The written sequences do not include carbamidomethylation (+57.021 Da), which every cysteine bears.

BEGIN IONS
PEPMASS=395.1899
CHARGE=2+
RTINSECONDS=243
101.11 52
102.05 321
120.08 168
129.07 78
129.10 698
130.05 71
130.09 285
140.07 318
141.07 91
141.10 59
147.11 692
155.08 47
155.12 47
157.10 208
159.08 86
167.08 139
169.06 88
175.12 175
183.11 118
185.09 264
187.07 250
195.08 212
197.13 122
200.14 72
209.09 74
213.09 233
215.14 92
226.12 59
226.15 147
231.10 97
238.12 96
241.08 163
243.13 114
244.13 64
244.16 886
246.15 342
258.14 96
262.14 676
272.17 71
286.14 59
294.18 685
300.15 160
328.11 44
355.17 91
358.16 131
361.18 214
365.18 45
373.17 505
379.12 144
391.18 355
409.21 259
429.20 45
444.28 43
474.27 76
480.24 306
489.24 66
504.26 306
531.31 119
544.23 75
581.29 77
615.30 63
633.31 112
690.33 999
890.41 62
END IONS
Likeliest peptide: EGELDAR - 0.90
Modified residues: none
Formula: C31H52N10O14
Theoretical neutral mass: 788.3664 Da
Matched intensity: 12%
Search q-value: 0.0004
Measured neutral mass: 788.365 Da
Residues whose order the peaks leave open: E1-G2
Peak identities: 102.05 is a1; 159.08 is a2; 169.06 is b2-18; 175.12 is y1; 187.07 is b2; 246.15 is y2; 361.18 is y3; 429.20 is b4; 474.27 is y4

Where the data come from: Digested with trypsin. Measurements were performed with Orbitrap Fusion Lumos as the instrument.